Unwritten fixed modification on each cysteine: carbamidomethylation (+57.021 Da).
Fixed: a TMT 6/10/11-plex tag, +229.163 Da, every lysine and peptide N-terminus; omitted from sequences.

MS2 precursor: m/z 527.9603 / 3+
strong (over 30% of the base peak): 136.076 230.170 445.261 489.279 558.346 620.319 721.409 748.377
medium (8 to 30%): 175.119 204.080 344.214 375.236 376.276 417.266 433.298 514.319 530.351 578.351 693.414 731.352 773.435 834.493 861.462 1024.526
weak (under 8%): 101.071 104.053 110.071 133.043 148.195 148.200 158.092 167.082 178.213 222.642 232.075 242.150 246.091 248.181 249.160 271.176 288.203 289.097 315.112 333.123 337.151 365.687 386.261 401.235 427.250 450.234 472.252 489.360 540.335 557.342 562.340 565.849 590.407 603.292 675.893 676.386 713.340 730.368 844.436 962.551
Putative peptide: NTLYLQMNSLR (99%)
PTMs: only the fixed ones
Monoisotopic mass: 1580.8548 Da
Error: +2.7 ppm
Bonds covered: 10 of 10
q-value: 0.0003
Neutral mass: 1580.859 Da
Order not fixed by the main ion series: none
Marked peaks: 101.071 is immonium Q, 104.053 is immonium M, 136.076 is immonium Y, 158.092 is y1-17, 175.119 is y1, 230.170 is cleaved tag, 242.150 is int(LQ), 246.091 is int(MN), 271.176 is y2-17, 288.203 is y2, 315.112 is int(MNS-18), 333.123 is int(MNS), 344.214 is b1, 365.687 is y6-18^2+, 375.236 is y3, 417.266 is a2, 427.250 is b2-18, 445.261 is b2, 472.252 is y4-17, 489.279 is y4, 530.351 is a3, 540.335 is b3-18, 558.346 is b3, 603.292 is y5-17, 620.319 is y5, 693.414 is a4, 721.409 is b4, 730.368 is y6-18, 731.352 is y6-17, 748.377 is y6, 834.493 is b5, 844.436 is y7-17, 861.462 is y7, 962.551 is b6, 1024.526 is y8

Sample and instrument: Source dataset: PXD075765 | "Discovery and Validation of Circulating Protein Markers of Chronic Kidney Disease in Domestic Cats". The material is from Felis catus. Digestion of the proteins employed trypsin. Note that the instrument was Orbitrap Fusion Lumos.